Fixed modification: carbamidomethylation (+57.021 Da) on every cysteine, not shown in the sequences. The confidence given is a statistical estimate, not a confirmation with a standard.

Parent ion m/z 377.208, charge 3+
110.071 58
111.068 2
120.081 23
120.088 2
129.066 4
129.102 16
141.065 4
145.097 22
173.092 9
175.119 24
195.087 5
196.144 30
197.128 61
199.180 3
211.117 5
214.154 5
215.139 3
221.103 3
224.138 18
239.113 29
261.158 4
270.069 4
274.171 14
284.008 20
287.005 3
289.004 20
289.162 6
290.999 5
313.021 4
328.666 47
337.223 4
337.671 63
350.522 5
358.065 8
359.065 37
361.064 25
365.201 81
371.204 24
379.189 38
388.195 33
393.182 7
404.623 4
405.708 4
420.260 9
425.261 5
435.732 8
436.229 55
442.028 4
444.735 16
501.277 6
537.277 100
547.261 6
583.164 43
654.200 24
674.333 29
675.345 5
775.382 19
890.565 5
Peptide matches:
* QLLTHTFNR: confident
Elemental formula: C50H80N16O14; Monoisotopic mass: 1128.6040 Da; Measured neutral mass: 1128.602 Da; Stretches of unproven order: none
Fragment assignments:
110.071: imm. H
120.081: imm. F
175.119: y1+
197.128: int. LT-H2O
211.117: int. TH-CO
214.154: a2+
215.139: int. LT
221.103: int. TH-H2O
224.138: b2-H2O+
239.113: int. TH
289.162: y2+
328.666: y5-H2O++
337.223: b3-H2O+
337.671: y5++
371.204: prec-H2O+++
379.189: y6-H2O++
388.195: y6++
435.732: y7-H2O++
436.229: y3+
444.735: y7++
501.277: y8++
537.277: y4+
674.333: y5+
775.382: y6+

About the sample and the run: The sample under study is from Homo sapiens. Fragmentation = HCD.